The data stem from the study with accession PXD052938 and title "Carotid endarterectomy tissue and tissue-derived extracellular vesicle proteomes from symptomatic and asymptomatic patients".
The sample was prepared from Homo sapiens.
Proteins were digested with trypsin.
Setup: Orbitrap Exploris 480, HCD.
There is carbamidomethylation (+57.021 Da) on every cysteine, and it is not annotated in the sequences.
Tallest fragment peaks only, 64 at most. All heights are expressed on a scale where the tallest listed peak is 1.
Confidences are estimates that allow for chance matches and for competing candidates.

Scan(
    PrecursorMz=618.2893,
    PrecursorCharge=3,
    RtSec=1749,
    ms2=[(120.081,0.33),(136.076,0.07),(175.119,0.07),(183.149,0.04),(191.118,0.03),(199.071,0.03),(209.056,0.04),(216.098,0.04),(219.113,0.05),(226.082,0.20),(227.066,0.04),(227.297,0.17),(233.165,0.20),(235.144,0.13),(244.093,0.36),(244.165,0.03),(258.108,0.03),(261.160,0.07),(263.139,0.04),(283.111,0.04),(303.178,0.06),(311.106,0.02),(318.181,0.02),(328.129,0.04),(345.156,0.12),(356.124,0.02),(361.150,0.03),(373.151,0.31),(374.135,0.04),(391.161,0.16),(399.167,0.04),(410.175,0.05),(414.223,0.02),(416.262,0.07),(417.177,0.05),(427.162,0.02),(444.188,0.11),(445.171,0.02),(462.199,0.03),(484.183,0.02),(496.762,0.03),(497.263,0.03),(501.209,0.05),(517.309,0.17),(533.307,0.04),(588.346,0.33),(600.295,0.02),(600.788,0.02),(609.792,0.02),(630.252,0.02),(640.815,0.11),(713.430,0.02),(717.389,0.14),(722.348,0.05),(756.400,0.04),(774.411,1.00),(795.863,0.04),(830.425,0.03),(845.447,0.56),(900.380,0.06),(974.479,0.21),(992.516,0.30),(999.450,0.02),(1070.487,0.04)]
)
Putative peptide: YVM(ox)YPIAVSGDHENNK
Conf.: high
Elemental formula: C81H121N21O27S; Calculated mass: 1851.8461 Da; Error: -0.0 ppm; Explained intensity: 9%; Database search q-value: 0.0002; From protein: Disintegrin and metalloproteinase domain-containing protein 17 (ADAM17, P78536); Position in protein: 433-448; Protein's organism: Homo sapiens; Neutral mass: 1851.846 Da; Order not shown by the fragments: Y1-V2, P5-I6, S9-K16
Ion assignments:
immonium Y 136.076
a2 235.144
b2 263.139
b3 410.175
y12++ 640.815
y13++ 722.348
y14++ 795.863
y8 900.380
y9 999.450
y10 1070.487
Likely co-fragmented peptide: ENFAGEATLQR, charge 2, m/z 618.30; its peaks: y1 175.119, b2 244.093, y2 303.178, b3 391.161, y3 416.262, b4 462.199, y4 517.309, y5 588.346, y6 717.389, y7 774.411, y8 845.447, y9 992.516